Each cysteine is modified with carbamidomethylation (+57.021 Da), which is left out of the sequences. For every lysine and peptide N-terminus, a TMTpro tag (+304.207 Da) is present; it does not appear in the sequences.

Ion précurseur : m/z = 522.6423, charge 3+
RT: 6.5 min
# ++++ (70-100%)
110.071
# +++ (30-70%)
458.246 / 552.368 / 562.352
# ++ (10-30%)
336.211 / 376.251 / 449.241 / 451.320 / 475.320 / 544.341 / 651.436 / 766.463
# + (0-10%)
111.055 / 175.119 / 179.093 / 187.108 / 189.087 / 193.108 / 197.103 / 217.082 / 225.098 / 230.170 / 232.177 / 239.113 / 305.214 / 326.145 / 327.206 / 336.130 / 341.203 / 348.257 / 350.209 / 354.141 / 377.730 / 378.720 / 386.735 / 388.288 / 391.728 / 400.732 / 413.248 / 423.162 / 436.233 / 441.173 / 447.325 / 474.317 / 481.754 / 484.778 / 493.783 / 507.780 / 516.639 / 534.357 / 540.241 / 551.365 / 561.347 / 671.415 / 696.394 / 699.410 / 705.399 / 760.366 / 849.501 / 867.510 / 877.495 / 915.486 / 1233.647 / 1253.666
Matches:
1. AVSHTDVTK (confident)
PTMs: only the fixed ones; Precursor mass error: -1.2 ppm; Matched intensity: 85%; Cleavages seen: 8 of 8; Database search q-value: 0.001; Source protein: Lysine-specific demethylase 3A (Kdm3a, Q6PCM1); Protein positions: 50-58; Organism: Mus musculus
Annotation: [(110.071, "Imm-H"), (562.352, "b3"), (552.368, "y2"), (458.246, "b6 2+"), (475.320, "b2"), (449.241, "b6-H2O 2+"), (451.320, "y1"), (376.251, "b1"), (544.341, "b3-H2O"), (766.463, "y4"), (651.436, "y3"), (350.209, "b4 2+"), (867.510, "y5"), (305.214, "cleaved tag"), (341.203, "b4-H2O 2+"), (400.732, "b5 2+"), (225.098, "SH internal"), (197.103, "SH-CO internal"), (391.728, "b5-H2O 2+"), (217.082, "TD internal"), (534.357, "a3"), (493.783, "y6-H2O 2+"), (671.415, "a4"), (915.486, "b6"), (447.325, "a2"), (354.141, "HTD internal"), (699.410, "b4"), (441.173, "SHTD internal"), (239.113, "HT internal"), (348.257, "a1"), (516.639, "precursor-H2O 3+"), (336.130, "HTD-H2O internal"), (326.145, "SHT internal"), (187.108, "VS internal"), (849.501, "y5-H2O"), (189.087, "TD-CO internal"), (507.780, "b7 2+")]

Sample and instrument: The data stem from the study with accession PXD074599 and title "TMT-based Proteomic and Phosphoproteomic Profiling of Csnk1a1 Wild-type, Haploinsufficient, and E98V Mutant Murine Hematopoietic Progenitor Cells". The sample under study is from Mus musculus. Sample details: material: hematopoietic progenitor cells; extract: total proteome; mixed genotypes: Csnk1a1 wild type, heterozygous floxed, haploinsufficient, E98V mutant; fraction: 28. Proteins were cut into peptides with trypsin. The mass spectrometer used was Orbitrap Exploris 480, with HCD as the fragmentation method.